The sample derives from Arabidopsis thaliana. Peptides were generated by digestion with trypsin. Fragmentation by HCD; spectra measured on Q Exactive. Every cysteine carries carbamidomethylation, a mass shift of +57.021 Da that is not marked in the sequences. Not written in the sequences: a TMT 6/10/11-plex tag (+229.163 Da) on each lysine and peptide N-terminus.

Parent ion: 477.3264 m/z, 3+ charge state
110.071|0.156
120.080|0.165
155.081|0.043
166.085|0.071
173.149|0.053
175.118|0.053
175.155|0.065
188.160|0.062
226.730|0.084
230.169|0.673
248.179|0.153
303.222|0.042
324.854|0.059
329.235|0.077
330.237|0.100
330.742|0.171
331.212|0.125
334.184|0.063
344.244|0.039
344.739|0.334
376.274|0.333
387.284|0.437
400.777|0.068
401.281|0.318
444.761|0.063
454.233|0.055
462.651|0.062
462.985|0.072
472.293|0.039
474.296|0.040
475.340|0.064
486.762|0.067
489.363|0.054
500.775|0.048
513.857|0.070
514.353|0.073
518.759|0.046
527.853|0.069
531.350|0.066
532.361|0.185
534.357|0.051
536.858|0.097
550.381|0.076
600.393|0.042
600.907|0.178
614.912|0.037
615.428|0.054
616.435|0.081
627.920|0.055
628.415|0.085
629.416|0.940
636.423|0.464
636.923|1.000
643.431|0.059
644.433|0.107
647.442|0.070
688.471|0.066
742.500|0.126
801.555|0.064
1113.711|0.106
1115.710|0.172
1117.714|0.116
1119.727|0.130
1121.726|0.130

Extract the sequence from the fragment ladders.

With a charge of 3+, the precursor at m/z 477.3264 amounts to 1428.957 Da as a neutral molecule.

y ladder (C-terminus first), start = water + proton (19.018):
y1 376.274: +357.256 = K(+229.16)
y2 475.340: +99.066 = V
y3 532.361: +57.021 = G
y4 629.416: +97.055 = P
y5 742.500: +113.084 = L/I
The gap from the last y ion to the whole peptide (MH+) is 687.46, which corresponds to a gap that fits K(+229.16) + T, after taking off the terminal +229.16 (order open)

With a proton (1.007) as the starting point, the b ladder from the N-terminus reads:
b1 331.212: +330.205 = T with the terminal +229.16
b2 688.471: +357.259 = K(+229.16)
b3 801.555: +113.084 = L/I

Match: TKLPGVK, calculated mass 1428.964 Da. Caveat: nothing in these steps tells L from I.

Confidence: 0.99
Peak identities: 230.169 (intact tag); 303.222 (a1); 331.212 (b1); 344.739 (b2++); 376.274 (y1); 401.281 (b3++); 475.340 (y2); 514.353 (y3-H2O); 527.853 (b6++); 532.361 (y3); 550.381 (y6++); 629.416 (y4); 688.471 (b2); 742.500 (y5); 801.555 (b3)